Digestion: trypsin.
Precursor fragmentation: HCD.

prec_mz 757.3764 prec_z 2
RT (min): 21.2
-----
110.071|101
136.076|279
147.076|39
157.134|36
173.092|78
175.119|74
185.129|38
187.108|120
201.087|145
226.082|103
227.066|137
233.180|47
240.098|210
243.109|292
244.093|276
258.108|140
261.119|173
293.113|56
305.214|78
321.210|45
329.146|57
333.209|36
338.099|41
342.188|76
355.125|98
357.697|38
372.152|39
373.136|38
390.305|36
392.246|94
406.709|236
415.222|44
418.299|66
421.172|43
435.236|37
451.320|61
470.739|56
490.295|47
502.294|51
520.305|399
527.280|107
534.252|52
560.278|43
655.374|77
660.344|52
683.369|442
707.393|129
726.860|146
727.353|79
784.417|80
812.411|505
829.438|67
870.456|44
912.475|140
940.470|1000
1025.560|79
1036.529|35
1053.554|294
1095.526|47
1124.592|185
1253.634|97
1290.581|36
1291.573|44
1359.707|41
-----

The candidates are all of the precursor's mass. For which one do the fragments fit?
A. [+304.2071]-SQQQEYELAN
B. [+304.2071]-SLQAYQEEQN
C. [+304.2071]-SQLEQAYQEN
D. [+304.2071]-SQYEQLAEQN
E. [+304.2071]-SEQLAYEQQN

D, i.e. [+304.2071]-SQYEQLAEQN.

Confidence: 99%
Peak labels: imm Y at 136.076; LA-CO internal at 157.134; AE-CO internal at 173.092; LA internal at 185.129; AE internal at 201.087; EQ-H2O internal at 240.098; y2-H2O at 243.109; y2-NH3 at 244.093; EQ internal at 258.108; y2 at 261.119; YE internal at 293.113; cleaved tag at 305.214; AEQ internal at 329.146; y3-H2O at 372.152; y3-NH3 at 373.136; b1 at 392.246; QYE internal at 421.172; b2-H2O at 502.294; b2 at 520.305; a3 at 655.374; b3 at 683.369; a4 at 784.417; b4 at 812.411; a5 at 912.475; b5 at 940.470; a6 at 1025.560; b6-NH3 at 1036.529; b6 at 1053.554; b7 at 1124.592; b8 at 1253.634